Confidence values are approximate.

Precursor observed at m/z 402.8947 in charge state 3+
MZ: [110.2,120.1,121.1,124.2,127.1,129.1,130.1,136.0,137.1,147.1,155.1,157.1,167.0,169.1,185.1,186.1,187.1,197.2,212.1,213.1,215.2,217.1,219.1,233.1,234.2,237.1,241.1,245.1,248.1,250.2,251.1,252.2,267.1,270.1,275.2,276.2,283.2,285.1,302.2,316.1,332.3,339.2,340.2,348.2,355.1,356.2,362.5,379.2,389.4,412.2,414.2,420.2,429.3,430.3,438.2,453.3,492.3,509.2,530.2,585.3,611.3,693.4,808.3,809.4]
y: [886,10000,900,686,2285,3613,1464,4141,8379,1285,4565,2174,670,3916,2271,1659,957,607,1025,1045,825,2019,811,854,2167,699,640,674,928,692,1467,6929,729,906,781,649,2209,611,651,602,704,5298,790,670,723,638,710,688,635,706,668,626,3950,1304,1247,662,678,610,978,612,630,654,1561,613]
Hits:
#1 IK(+8)EENFVSPK(+8)	very strong, 99%
Chemical formula: C42[13C]12H87N9[15N]4O17 | Calculated mass: 1205.6627 Da | Precursor error: -0.3 ppm | Bond coverage: 7 of 9 | Source protein: Insulin-like growth factor 2 mRNA-binding protein 3 (IGF2BP3, O00425) | Taxon: Homo sapiens | Measured neutral mass: 1205.662 Da | Order not fixed by the main ion series: I1-K2, E4-N5
Interpreted peaks: y1 = 155.1, y2 = 252.2, y3 = 339.2, y4 = 438.2, y5 = 585.3, b2 = 250.2, b3 = 379.2, y1-H2O = 137.1, y2-H2O = 234.2, y4-H2O = 420.2, b2-NH3 = 233.1, immonium F = 120.1

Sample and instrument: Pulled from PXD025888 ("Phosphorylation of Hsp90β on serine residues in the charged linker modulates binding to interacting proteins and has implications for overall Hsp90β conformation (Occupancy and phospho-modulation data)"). Sample from Homo sapiens. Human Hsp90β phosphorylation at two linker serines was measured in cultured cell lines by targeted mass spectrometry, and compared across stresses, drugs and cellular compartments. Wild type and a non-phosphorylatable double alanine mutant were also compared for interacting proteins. The data come from Orbitrap Fusion. The fragment scans are low resolution (about ±0.5 m/z).